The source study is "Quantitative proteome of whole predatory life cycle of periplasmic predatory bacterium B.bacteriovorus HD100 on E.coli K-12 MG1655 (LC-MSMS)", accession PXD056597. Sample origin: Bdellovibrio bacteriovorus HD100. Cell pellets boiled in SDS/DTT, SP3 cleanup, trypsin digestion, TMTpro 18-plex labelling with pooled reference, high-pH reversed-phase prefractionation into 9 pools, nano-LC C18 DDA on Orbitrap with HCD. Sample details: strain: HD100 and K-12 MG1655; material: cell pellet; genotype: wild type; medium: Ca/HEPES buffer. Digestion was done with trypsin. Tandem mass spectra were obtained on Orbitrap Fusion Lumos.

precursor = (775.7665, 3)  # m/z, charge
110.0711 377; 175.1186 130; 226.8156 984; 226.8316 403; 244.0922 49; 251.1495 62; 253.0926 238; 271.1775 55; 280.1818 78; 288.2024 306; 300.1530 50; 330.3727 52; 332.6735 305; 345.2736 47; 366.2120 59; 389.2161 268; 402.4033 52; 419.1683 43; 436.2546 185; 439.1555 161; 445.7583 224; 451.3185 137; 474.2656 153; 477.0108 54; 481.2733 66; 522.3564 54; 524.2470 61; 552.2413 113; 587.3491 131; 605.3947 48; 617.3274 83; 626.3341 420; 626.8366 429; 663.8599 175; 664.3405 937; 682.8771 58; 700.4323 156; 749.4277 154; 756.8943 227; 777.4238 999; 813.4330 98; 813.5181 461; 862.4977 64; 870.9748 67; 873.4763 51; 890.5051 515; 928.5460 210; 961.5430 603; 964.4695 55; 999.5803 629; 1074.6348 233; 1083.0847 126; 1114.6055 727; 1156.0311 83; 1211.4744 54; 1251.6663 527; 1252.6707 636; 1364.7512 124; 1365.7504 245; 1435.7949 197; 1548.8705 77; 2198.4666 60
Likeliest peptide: [TMTpro]-MGNGLLAIHDADILLGELR
Reliability: firm
PTMs: a TMTpro tag on the N-terminus | Precursor mass error: -3.0 ppm | Intensity explained: 73% | Bonds covered: 15 of 18 | Taxon: Bdellovibrio bacteriovorus | Residues the ladder does not order: G2-G4, G16-E17
Peak labels: 110.0711 imm H, 175.1186 y1, 251.1495 int. IH, 253.0926 int. HD, 271.1775 y2-NH3, 288.2024 y2, 300.1530 int. ADI, 436.2546 b1, 439.1555 int. HDAD, 474.2656 y4, 587.3491 y5, 617.3274 y11-H2O++, 626.3341 y11++, 626.8366 y11++ iso1, 663.8599 b10++, 664.3405 b4, 682.8771 y12++, 700.4323 y6, 749.4277 a5, 756.8943 b12++, 777.4238 b5, 813.4330 b13++, 813.5181 y7, 873.4763 b6-NH3, 890.5051 b6, 928.5460 y8, 961.5430 b7, 999.5803 y9, 1074.6348 b8, 1114.6055 y10, 1251.6663 y11, 1252.6707 y11 iso1, 1364.7512 y12, 1435.7949 y13, 1548.8705 y14